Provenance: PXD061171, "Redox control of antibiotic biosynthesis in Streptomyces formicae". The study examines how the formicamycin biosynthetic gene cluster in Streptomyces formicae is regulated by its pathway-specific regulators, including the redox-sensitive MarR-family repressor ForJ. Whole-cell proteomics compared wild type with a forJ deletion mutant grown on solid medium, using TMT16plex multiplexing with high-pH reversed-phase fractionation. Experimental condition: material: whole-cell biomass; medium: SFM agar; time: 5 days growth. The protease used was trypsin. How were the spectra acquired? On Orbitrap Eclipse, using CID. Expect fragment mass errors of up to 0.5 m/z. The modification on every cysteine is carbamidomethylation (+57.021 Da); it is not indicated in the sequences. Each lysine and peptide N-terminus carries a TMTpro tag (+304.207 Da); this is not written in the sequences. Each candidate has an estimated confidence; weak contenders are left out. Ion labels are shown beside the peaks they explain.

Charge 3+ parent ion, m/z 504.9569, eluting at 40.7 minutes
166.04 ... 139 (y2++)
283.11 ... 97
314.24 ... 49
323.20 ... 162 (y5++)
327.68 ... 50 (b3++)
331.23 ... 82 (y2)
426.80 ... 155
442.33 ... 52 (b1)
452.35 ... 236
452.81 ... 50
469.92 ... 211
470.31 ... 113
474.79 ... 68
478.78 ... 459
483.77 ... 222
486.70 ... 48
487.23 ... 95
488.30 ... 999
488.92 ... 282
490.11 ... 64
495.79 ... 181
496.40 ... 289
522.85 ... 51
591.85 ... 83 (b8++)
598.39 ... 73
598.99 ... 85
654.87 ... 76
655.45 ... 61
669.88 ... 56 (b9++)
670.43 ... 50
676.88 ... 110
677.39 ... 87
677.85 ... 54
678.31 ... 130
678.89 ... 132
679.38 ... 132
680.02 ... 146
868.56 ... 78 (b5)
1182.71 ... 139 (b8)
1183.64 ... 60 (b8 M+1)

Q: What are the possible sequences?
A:
  HLVVDQADRR (prob. 98%)

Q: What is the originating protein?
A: Nudix hydrolase domain-containing protein (KY5_7331c, A0A291QKW1), residues 345 to 354.